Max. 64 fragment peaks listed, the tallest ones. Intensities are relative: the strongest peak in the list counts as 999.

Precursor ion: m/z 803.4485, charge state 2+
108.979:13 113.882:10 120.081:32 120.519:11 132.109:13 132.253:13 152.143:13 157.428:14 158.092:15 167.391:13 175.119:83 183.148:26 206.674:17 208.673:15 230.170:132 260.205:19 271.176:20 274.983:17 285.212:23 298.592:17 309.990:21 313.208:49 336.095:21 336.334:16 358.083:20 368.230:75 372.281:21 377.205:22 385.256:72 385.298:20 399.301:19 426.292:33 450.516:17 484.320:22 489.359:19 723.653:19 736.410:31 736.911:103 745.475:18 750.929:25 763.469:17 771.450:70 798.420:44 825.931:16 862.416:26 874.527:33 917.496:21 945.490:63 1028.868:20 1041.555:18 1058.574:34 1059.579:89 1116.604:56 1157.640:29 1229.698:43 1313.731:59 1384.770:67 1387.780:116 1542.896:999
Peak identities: 120.08 (imm(F)), 158.09 (y1-NH3+), 175.12 (y1+), 230.17 (tag ion), 271.18 (y2-NH3+), 368.23 (y3-NH3+), 377.21 (b1+), 385.26 (y3+), 426.29 (b2-CH4SO+), 484.32 (y4+), 771.45 (parent-CH4SO++), 798.42 (b6-CH4SO+), 862.42 (b6+), 945.49 (b7-CH4SO+), 1058.57 (b8-CH4SO+), 1059.58 (y9+), 1116.60 (y10+), 1157.64 (b9-CH4SO+), 1229.70 (y11+)
Peptide: [TMT6plex]-M[Oxidation]LGGEEFLVPLR (prob. 99%)
PTMs: a TMT 6/10/11-plex tag on the N-terminus and oxidation on M1; Mass error: +1.6 ppm; Residues the ladder does not order: G4-E6, F7-L8, P10-L11

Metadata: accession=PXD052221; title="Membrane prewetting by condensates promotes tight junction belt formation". Biological source: Canis lupus familiaris. Conditions of this sample: strain: MDCK-II. Digestion protease: trypsin. Acquisition instrument: Orbitrap Fusion Lumos.